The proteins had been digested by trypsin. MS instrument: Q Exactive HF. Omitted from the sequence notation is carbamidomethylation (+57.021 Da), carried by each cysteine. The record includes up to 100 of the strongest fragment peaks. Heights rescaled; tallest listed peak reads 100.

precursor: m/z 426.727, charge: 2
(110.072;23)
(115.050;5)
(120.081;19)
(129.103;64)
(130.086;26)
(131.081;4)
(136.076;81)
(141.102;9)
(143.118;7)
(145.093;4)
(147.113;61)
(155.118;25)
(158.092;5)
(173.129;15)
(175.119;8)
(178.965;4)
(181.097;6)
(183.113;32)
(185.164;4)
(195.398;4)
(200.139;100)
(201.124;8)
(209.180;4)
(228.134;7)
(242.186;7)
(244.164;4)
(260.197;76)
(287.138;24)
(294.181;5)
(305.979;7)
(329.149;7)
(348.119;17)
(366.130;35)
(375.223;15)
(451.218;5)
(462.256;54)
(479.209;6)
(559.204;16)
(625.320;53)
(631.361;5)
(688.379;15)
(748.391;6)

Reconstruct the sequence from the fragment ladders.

Precursor record: m/z 426.727 | charge 2+ | neutral mass 851.439 Da.

The y series goes from the C-terminus, and its starting value is water plus a proton (19.018):
y1 147.113: +128.095 = K
y2 260.197: +113.084 = L/I
y3 375.223: +115.026 = D
y4 462.256: +87.033 = S
y5 625.320: +163.064 = Y
Step from the last y ion to MH+: 227.13 = a mass that would fit A + R, or L/I + N, or Q + V

Result: <227.13>YSDLK, incomplete where a mass is shown. L is written for L/I.

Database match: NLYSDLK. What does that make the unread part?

227.13 Da is NL, whose residues add up to 227.127.
Peptide mass: 851.439 Da (calculated).

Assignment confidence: 0.99
Labelled peaks:
129.103 → y1-H2O+
130.086 → y1-NH3+
136.076 → Y immonium
147.113 → y1+
200.139 → a2+
228.134 → b2+
242.186 → y2-H2O+
260.197 → y2+
348.119 → YSD-H2O internal
366.130 → YSD internal
375.223 → y3+
462.256 → y4+
625.320 → y5+